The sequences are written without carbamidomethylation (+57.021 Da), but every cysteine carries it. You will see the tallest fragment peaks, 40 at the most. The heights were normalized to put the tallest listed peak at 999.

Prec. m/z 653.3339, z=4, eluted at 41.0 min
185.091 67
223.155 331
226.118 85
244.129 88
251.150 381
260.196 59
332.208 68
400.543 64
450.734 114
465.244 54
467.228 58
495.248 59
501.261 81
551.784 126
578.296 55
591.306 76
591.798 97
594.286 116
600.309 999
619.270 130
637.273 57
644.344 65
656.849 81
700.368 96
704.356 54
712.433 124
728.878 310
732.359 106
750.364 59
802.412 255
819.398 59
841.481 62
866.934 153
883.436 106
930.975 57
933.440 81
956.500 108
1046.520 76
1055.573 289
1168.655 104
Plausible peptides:
#1 ETDKYIKEFGSLPTTPSEQRQR (0.99)
Mods: none; Molecular formula: C113H180N32O39; Calculated mass: 2609.3085 Da; Backbone bonds with an ion: 11 of 21; From protein: Syntaxin-7 (STX7, O15400); Precursor neutral mass: 2609.306 Da; Stretches of unproven order: E1-Y5, P16-R22
Assignments: 185.091 [internal PS], 244.129 [internal DK], 400.543 [y(10)(3+)], 450.734 [y(7)(2+)], 495.248 [b(8)-18(2+)], 501.261 [y(8)(2+)], 551.784 [y(9)(2+)], 578.296 [y(15)(3+)], 591.306 [y(10)-18(2+)], 591.798 [y(10)-17(2+)], 600.309 [y(10)(2+)], 619.270 [b(5)-18], 637.273 [b(5)], 656.849 [y(11)(2+)], 700.368 [y(12)(2+)], 728.878 [y(13)(2+)], 732.359 [b(6)-18], 750.364 [b(6)], 802.412 [y(14)(2+)], 866.934 [y(15)(2+)], 883.436 [y(7)-17], 930.975 [y(16)(2+)]

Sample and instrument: Sample species: Homo sapiens. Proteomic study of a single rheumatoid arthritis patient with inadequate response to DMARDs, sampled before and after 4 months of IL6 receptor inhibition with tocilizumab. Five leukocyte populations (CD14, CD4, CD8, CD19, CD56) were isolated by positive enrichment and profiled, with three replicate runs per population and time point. Recorded for this sample: clinical group: rheumatoid arthritis; material: CD14+ monocytes; method: LC-MS/MS Q Exactive. Protein cleavage by trypsin. Fragmentation mode: HCD.